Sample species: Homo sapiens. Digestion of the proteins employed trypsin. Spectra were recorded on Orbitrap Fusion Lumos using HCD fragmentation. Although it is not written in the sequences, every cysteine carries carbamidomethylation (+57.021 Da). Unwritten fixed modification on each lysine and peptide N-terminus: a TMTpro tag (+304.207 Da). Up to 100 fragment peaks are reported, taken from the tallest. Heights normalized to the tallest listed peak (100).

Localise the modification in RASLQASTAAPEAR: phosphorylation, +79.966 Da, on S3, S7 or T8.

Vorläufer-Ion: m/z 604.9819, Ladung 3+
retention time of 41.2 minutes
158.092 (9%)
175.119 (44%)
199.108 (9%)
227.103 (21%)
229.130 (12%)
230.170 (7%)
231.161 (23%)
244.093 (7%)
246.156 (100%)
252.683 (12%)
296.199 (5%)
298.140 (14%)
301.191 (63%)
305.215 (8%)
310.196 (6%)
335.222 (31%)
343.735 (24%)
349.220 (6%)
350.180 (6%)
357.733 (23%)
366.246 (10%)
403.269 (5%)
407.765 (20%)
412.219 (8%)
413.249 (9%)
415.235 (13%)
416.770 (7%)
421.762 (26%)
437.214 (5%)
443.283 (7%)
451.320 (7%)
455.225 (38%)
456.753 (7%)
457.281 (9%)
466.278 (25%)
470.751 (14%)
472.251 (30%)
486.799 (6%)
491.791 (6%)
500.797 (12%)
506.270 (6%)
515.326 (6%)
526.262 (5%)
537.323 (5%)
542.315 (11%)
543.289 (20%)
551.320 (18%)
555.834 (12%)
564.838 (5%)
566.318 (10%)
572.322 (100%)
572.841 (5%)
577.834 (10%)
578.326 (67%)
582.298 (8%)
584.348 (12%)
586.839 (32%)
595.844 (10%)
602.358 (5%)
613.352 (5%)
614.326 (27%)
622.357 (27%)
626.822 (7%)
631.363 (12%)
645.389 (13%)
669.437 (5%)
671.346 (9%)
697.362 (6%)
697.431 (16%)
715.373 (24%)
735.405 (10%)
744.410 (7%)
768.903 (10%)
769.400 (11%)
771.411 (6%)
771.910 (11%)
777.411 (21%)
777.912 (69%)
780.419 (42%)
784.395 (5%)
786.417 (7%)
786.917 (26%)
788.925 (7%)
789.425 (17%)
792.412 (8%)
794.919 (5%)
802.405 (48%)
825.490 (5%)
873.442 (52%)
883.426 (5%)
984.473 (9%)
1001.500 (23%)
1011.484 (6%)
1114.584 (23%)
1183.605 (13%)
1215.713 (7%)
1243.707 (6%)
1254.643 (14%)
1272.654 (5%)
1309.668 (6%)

y8 at 802.405, y9 at 873.442 and y11 at 1114.584 can be matched with the modification on S3, but not with it on S7. y7 at 715.373, y8 at 802.405 and y9 at 873.442 can be explained by S3 but not by T8. The modification is placed on S3, which gives RAS[Phospho]LQASTAAPEAR.

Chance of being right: 99%
Peak labels:
175.119 → y1
246.156 → y2
472.251 → y4
543.289 → y5
614.326 → y6
715.373 → y7
802.405 → y8
873.442 → y9
1001.500 → y10
1114.584 → y11
231.161 → b1^2
350.180 → b3^2
470.751 → b5^2
506.270 → b6^2
671.346 → b10^2
784.395 → b12^2
158.092 → y1-NH3
229.130 → y2-NH3
455.225 → y4-NH3
526.262 → y5-NH3
697.362 → y7-H2O
984.473 → y10-NH3
1183.605 → y12-H3PO4
1254.643 → y13-H3PO4
515.326 → b2-NH3
301.191 → b3-H3PO4^2
357.733 → b4-H3PO4^2
421.762 → b5-H3PO4^2
457.281 → b6-H3PO4^2
500.797 → b7-H3PO4^2
551.320 → b8-H3PO4^2
586.839 → b9-H3PO4^2
626.822 → b9-H2O^2
1243.707 → b10-H3PO4
622.357 → b10-H3PO4^2
735.405 → b12-H3PO4^2
572.322 → precursor-H3PO4^3
199.108 → int(PE-CO)
227.103 → int(PE)
298.140 → int(APE)
305.215 → tag ion